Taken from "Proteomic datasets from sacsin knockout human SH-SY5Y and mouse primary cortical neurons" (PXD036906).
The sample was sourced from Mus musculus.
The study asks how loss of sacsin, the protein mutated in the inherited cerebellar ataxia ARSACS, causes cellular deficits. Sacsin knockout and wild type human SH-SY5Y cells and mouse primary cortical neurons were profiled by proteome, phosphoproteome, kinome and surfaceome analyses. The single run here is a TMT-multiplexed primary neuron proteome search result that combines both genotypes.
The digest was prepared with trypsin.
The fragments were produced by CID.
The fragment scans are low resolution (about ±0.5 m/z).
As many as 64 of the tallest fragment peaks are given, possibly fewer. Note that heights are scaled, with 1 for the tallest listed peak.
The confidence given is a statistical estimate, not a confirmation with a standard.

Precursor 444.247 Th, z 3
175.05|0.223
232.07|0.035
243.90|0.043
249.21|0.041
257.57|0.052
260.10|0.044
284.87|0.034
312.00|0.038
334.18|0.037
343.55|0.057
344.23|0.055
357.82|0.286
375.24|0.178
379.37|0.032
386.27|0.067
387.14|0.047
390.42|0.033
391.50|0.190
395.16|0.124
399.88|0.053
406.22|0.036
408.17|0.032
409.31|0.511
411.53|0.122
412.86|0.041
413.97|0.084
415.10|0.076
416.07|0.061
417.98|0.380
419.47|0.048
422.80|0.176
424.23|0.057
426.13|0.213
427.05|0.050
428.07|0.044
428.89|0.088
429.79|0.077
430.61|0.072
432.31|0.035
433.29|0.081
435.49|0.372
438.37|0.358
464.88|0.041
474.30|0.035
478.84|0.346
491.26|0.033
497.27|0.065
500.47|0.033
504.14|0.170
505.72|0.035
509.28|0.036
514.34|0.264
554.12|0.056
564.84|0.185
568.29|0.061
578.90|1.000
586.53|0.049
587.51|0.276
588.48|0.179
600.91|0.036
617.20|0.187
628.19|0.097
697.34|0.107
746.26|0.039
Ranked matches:
#1 [TMT6plex]-RQAEIEAER | 0.99
Mods: a TMT 6/10/11-plex tag on the N-terminus | Theoretical neutral mass: 1329.7204 Da | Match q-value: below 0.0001 | Measured neutral mass: 1329.719 Da
Assigned peaks:
175.05|0.223 (y1)
232.07|0.035 (unknown)
243.90|0.043 (unknown)
249.21|0.041 (unknown)
257.57|0.052 (unknown)
260.10|0.044 (unknown)
284.87|0.034 (unknown)
312.00|0.038 (unknown)
334.18|0.037 (unknown)
343.55|0.057 (unknown)
344.23|0.055 (unknown)
357.82|0.286 (b4^2+)
375.24|0.178 (y3)
379.37|0.032 (unknown)
386.27|0.067 (b1)
387.14|0.047 (unknown)
390.42|0.033 (unknown)
391.50|0.190 (unknown)
395.16|0.124 (unknown)
399.88|0.053 (unknown)
406.22|0.036 (unknown)
408.17|0.032 (unknown)
409.31|0.511 (y7^2+)
411.53|0.122 (unknown)
412.86|0.041 (unknown)
413.97|0.084 (unknown)
415.10|0.076 (unknown)
416.07|0.061 (unknown)
417.98|0.380 (unknown)
419.47|0.048 (unknown)
422.80|0.176 (unknown)
424.23|0.057 (unknown)
426.13|0.213 (unknown)
427.05|0.050 (unknown)
428.07|0.044 (unknown)
428.89|0.088 (unknown)
429.79|0.077 (unknown)
430.61|0.072 (unknown)
432.31|0.035 (unknown)
433.29|0.081 (unknown)
435.49|0.372 (unknown)
438.37|0.358 (precursor-H2O^3+)
464.88|0.041 (unknown)
474.30|0.035 (unknown)
478.84|0.346 (b6^2+)
491.26|0.033 (unknown)
497.27|0.065 (unknown)
500.47|0.033 (unknown)
504.14|0.170 (y4)
505.72|0.035 (unknown)
509.28|0.036 (unknown)
514.34|0.264 (b2 or b7^2+)
554.12|0.056 (unknown)
564.84|0.185 (unknown)
568.29|0.061 (unknown)
578.90|1.000 (b8^2+)
586.53|0.049 (unknown)
587.51|0.276 (unknown)
588.48|0.179 (unknown)
600.91|0.036 (unknown)
617.20|0.187 (y5)
628.19|0.097 (unknown)
697.34|0.107 (unknown)
746.26|0.039 (y6)